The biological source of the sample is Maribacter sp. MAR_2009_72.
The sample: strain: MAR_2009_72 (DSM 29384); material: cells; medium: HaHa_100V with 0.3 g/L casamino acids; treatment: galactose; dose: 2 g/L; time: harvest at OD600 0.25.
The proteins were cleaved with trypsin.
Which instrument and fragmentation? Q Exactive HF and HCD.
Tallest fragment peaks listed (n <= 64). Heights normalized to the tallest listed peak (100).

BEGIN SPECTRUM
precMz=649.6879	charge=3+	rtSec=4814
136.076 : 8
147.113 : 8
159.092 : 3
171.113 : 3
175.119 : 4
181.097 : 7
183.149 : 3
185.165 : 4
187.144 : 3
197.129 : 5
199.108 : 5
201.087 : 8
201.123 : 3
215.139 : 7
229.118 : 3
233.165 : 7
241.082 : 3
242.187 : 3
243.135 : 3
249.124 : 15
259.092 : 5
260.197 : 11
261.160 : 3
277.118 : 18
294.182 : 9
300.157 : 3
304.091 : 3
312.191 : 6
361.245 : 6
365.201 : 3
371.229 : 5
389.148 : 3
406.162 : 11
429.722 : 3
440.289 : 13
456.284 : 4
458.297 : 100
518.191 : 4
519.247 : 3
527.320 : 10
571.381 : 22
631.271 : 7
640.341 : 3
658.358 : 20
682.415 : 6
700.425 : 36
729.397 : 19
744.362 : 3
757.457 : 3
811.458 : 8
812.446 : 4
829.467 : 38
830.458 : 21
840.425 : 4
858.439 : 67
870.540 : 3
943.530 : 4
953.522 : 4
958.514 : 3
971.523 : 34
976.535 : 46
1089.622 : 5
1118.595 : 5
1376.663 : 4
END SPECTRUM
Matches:
* KVLDAMAEIFEEIPTLK (confidence 0.99)
Mass error: -0.8 ppm
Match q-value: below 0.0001
Measured neutral mass: 1946.042 Da
Peak labels: 458.297: y(4), 858.439: b(8), 976.535: y(8), 829.467: y(7), 700.425: y(6), 971.523: b(9), 571.381: y(5), 658.358: b(6), 729.397: b(7), 277.118: int(FE), 249.124: int(FE-CO), 440.289: y(4)-H2O, 260.197: y(2), 406.162: int(FEE), 527.320: b(5), 294.182: int(IPT-H2O), 147.113: y(1), 201.087: int(AE), 811.458: y(7)-H2O, 181.097: int(PT-H2O), 215.139: int(TL), 233.165: int(IF-CO), 682.415: y(6)-H2O, 361.245: y(3), 312.191: int(IPT), 199.108: int(PT), 1089.622: y(9), 259.092: int(EE), 197.129: int(TL-H2O), 1118.595: b(10), 840.425: b(8)-H2O, 943.530: a(9), 456.284: b(4), 812.446: y(7)-NH3, 242.187: y(2)-H2O, 261.160: int(IF), 243.135: int(EI), 519.247: int(EIFE), 201.123: int(LD-CO), 241.082: int(EE-H2O), 171.113: int(PT-CO), 300.157: int(LDA), 365.201: b(7)²⁺, 429.722: b(8)²⁺, 389.148: int(DAMA), 229.118: int(LD), 187.144: int(TL-CO)